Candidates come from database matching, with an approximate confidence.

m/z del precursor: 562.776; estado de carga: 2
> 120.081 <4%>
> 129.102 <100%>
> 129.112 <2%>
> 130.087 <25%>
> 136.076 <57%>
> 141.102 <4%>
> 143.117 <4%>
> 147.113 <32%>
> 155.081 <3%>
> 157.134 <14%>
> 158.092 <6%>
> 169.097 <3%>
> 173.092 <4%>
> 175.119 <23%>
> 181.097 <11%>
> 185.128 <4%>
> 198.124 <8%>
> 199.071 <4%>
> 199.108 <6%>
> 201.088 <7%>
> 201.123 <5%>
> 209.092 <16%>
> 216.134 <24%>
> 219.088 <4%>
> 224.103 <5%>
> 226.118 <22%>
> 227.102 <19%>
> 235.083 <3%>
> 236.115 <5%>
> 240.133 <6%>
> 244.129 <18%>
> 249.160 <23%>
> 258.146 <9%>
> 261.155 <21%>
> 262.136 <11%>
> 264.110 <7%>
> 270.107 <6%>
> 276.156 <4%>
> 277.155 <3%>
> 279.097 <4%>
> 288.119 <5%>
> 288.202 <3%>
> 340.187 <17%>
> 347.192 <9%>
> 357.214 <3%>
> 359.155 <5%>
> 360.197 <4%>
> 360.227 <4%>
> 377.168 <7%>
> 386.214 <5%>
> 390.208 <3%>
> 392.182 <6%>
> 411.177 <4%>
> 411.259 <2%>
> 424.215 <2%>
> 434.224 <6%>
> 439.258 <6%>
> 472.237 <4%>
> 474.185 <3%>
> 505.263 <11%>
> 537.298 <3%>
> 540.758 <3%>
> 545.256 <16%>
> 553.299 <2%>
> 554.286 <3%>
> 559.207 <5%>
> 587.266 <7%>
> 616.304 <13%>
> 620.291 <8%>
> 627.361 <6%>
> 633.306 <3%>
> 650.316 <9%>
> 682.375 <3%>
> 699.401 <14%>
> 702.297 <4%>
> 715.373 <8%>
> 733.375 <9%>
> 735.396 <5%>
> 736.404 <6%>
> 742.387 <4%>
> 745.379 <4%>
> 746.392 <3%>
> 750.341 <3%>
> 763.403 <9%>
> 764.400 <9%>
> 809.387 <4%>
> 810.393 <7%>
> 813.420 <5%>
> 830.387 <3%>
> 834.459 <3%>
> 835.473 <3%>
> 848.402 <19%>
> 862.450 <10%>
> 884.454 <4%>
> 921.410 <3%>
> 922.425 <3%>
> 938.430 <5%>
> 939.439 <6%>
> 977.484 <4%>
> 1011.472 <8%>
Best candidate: LYDLDKDDK [confident]
Mods: none | Molecular formula: C49H77N11O19 | Matched intensity: 39% | From protein: Calcineurin B homologous protein 1 (Chp1, P61022) | Measured neutral mass: 1123.537 Da | Order not fixed by the main ion series: none
Ion assignments: 129.10 (y1-H2O), 130.09 (y1-NH3), 136.08 (imm Y), 147.11 (y1), 244.13 (y2-H2O), 249.16 (a2), 262.14 (y2), 277.16 (b2), 357.21 (int LDK), 359.16 (y3-H2O), 377.17 (y3), 392.18 (b3), 474.19 (int DKDD), 505.26 (b4), 620.29 (b5), 733.38 (y6), 830.39 (y7-H2O), 848.40 (y7), 1011.47 (y8)

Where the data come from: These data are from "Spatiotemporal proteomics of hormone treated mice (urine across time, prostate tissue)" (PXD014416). Organism of origin: Mus musculus. A mouse model of hormone-induced urinary dysfunction (bladder outlet obstruction) was studied by label-free proteomics. Urine was collected from the same mice before and after 2, 4 and 8 weeks of hormone pellet treatment, and prostate tissue from treated and untreated mice was collected after 8 weeks. Experimental condition: material: prostate; treatment: untreated; time: 8 weeks. Protease for the digest: trypsin. The fragmentation method was HCD, and the measurements were made on Q Exactive.